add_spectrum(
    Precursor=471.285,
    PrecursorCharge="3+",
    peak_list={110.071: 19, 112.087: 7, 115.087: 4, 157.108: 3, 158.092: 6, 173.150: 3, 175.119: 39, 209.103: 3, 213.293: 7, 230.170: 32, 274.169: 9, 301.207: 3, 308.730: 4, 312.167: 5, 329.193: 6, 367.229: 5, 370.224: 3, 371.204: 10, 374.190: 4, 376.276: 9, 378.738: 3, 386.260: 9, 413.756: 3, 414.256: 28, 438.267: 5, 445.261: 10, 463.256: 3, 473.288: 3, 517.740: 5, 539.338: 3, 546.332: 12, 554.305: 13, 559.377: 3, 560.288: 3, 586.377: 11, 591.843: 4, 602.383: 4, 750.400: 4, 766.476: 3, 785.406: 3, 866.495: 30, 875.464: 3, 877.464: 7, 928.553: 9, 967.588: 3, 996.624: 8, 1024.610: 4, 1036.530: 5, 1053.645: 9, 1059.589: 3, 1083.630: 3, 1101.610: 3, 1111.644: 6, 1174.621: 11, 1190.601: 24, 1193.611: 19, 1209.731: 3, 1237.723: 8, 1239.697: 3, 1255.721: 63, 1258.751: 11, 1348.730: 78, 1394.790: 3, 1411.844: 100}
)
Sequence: (+229.16)-ASGPPK(+229.16)GPSR [very likely]
Elemental formula: C56[13C]8H108N16[15N]2O17 | Protein: Cysteine-rich protein 2 (CRIP2, P52943) | Species: Homo sapiens | Measured neutral mass: 1410.833 Da | Order taken from the database: P4-K6, P8-S9
Identified fragments: imm. R-NH3 at 112.087, y1-H2O at 157.108, y1-NH3 at 158.092, y1 at 175.119, whole tag at 230.170, b1 at 301.207, b2-H2O at 370.224, b3 at 445.261, y7 at 967.588, b6 at 996.624, y8 at 1024.610, b7 at 1053.645, y9 at 1111.644, a9 at 1209.731, b9 at 1237.723, p at 1411.844

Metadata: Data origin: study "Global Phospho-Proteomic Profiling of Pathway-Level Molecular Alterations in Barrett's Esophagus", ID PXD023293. Organism: Homo sapiens. Recorded for this sample: material: esophageal biopsy; multiplexed: Barrett's esophagus, paired adjacent normal and non-Barrett's control biopsies. Proteolysis: trypsin. MS instrument: Q Exactive HF-X. Charge deconvolution was applied to those fragments whose charge was readable.